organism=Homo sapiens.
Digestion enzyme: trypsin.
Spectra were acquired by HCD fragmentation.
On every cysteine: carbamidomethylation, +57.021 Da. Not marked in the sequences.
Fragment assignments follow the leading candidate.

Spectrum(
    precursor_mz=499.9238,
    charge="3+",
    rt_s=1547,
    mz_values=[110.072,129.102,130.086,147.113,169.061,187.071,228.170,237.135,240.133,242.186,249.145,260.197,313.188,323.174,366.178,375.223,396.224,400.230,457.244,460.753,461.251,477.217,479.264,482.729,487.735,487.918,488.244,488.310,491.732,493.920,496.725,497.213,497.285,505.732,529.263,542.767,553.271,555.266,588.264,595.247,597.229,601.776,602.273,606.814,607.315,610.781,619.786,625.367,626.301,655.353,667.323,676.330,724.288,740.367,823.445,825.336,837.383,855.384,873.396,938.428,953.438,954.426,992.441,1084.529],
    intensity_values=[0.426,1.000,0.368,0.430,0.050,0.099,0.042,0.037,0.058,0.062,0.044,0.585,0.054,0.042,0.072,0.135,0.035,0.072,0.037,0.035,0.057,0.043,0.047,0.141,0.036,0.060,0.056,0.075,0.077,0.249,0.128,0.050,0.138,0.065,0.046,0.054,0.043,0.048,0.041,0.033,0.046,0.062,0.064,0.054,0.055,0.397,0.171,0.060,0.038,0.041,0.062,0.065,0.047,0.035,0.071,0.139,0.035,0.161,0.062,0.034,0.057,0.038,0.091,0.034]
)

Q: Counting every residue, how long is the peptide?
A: Residue count: 13.

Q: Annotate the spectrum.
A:
H immonium: 110.072
y1-H2O: 129.102
y1-NH3: 130.086
y1: 147.113
b2-H2O: 169.061
b2: 187.071
int(VK): 228.170
y2-H2O: 242.186
y2: 260.197
y5 2+: 313.188
int(DHI): 366.178
y3: 375.223
b4-H2O: 396.224
int(HIN(+0.98)L): 479.264
y4: 488.310
p-H2O 3+: 493.920
b9-H2O 2+: 496.725
b9-NH3 2+: 497.213
b9 2+: 505.732
y9 2+: 542.767
b10-H2O 2+: 553.271
y10 2+: 606.814
y10 2+ isotope: 607.315
b11-H2O 2+: 610.781
b11 2+: 619.786
y5: 625.367
b12-H2O 2+: 667.323
b12 2+: 676.330
b8-H2O: 855.384
b8: 873.396
b9-H2O: 992.441
y9: 1084.529

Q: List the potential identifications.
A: EGVKTENDHIN(+0.98)LK
Probability: 99%

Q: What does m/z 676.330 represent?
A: The peak at m/z 676.330 is assigned to b12 2+, which represents the first 12 residues (EGVKTENDHINL), charge 2+.

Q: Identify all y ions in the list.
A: y1, y2, y3, y4, y5, y9 and y10.